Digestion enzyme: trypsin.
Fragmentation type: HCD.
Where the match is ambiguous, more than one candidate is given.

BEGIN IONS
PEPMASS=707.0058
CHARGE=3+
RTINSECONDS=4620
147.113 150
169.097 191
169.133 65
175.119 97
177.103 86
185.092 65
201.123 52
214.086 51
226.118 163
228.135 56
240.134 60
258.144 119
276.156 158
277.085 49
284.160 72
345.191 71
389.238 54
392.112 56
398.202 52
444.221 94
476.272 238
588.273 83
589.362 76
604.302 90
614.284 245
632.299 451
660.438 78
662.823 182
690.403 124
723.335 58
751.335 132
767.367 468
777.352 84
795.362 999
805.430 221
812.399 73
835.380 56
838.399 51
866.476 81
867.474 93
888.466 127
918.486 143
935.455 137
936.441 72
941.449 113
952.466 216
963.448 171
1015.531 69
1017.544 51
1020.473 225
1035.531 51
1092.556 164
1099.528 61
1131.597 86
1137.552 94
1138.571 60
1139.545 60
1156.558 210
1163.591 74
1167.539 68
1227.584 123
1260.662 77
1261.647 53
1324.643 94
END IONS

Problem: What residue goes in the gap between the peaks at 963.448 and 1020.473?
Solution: It works out to 57.025, which fits glycine (G) (residue mass 57.021).

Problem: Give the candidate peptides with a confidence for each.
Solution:
1) ARTDSTYPAGFM(ox)DTISIEK | 99%

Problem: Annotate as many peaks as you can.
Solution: 147.113 is y1; 169.097 is int. PA; 201.123 is int. IS; 226.118 is int. PAG; 258.144 is y2-H2O; 276.156 is y2; 389.238 is y3; 444.221 is b4; 476.272 is y4; 589.362 is y5; 604.302 is a6; 614.284 is b6-H2O; 632.299 is b6; 662.823 is y12^2; 690.403 is y6; 767.367 is a7; 777.352 is b7-H2O; 795.362 is b7; 805.430 is y7; 838.399 is y15^2; 888.466 is y8-CH4SO; 935.455 is a9; 952.466 is y8; 963.448 is b9; 1020.473 is b10; 1035.531 is y9-CH4SO; 1092.556 is y10-CH4SO; 1099.528 is y9; 1139.545 is a11; 1156.558 is y10; 1163.591 is y11-CH4SO; 1167.539 is b11; 1227.584 is y11; 1324.643 is y12

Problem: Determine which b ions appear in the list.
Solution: b4, b6, b7, b9, b10 and b11.

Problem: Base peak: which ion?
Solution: That peak, m/z 795.362, is b7: the first 7 residues (ARTDSTY), charge 1+.